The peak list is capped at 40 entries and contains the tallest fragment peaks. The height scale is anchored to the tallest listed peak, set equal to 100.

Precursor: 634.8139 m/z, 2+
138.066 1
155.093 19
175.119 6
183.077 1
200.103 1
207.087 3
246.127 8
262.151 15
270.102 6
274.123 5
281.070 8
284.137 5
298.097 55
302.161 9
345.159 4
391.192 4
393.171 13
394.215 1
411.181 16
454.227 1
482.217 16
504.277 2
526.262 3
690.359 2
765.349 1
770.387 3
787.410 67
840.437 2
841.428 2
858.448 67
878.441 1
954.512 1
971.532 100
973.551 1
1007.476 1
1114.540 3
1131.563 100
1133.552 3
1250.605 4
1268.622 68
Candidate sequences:
1. HC[Carbamidomethyl]LAPWIESR | 50%
2. HC[Carbamidomethyl]IAPWIESR | 50%
Ions assigned, taking the likeliest candidate: 175.119 [y1] | 262.151 [y2] | 391.192 [y3] | 504.277 [y4] | 690.359 [y5] | 787.410 [y6] | 858.448 [y7] | 971.532 [y8] | 1131.563 [y9] | 298.097 [b2] | 411.181 [b3] | 482.217 [b4] | 765.349 [b6] | 878.441 [b7] | 1007.476 [b8] | 770.387 [y6-NH3] | 840.437 [y7-H2O] | 841.428 [y7-NH3] | 954.512 [y8-NH3] | 1114.540 [y9-NH3] | 393.171 [b3-H2O] | 270.102 [a2] | 1268.622 [p] | 246.127 [C[Carbamidomethyl]L-CO internal] | 274.123 [C[Carbamidomethyl]L internal] | 284.137 [PW internal] | 345.159 [C[Carbamidomethyl]LA internal] | 526.262 [PWIE internal]

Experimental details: The study covers Spodoptera frugiperda and Trichoplusia ni. Experimental condition: strain: High Five; material: cells; extract: tryptic peptides, high pH reversed-phase prefractionated; method: MaxQuant Andromeda peak list, HCD FTMS. Protein cleavage by trypsin. Fragment peaks have been charge-reduced to 1+ wherever their charge could be determined.